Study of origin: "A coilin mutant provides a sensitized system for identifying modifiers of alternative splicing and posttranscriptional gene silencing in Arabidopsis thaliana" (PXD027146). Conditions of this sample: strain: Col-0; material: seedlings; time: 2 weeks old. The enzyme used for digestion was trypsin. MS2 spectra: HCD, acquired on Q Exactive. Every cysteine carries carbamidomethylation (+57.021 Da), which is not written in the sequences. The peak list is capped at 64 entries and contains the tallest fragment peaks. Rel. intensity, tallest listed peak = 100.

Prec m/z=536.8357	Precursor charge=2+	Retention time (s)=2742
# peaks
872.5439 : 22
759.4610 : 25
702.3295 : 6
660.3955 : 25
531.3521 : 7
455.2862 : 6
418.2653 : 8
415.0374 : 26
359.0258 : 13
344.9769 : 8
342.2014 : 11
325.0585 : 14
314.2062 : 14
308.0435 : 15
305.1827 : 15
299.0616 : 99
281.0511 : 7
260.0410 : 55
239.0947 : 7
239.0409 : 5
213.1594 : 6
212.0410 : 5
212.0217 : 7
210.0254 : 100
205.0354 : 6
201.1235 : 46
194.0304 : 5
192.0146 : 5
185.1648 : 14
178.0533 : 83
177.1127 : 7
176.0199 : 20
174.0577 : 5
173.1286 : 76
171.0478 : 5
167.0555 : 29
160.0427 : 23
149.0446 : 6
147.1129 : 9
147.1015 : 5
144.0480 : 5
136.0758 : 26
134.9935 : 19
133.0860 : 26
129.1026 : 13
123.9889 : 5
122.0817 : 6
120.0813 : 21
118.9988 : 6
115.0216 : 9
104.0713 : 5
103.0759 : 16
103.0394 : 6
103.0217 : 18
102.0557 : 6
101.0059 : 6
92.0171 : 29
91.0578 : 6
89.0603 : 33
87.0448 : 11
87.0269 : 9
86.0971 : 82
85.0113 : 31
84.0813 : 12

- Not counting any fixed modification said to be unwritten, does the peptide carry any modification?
  No modifications to list.

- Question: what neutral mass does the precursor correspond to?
  It comes to 1071.657 Da, via (m/z − 1.00728) × 2.

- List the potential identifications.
  SLLVELISAK
Probability: 99%

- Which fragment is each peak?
  immonium K-17 (84.0813) | immonium L/I (86.0971) | immonium E (102.0557) | y_1-18 (129.1026) | y_1 (147.1129) | a_2 (173.1286) | b_2 (201.1235) | y_3 (305.1827) | b_3 (314.2062) | internal LVE (342.2014) | y_4 (418.2653) | internal LLVE (455.2862) | y_5 (531.3521) | y_6 (660.3955) | y_7 (759.4610) | y_8 (872.5439)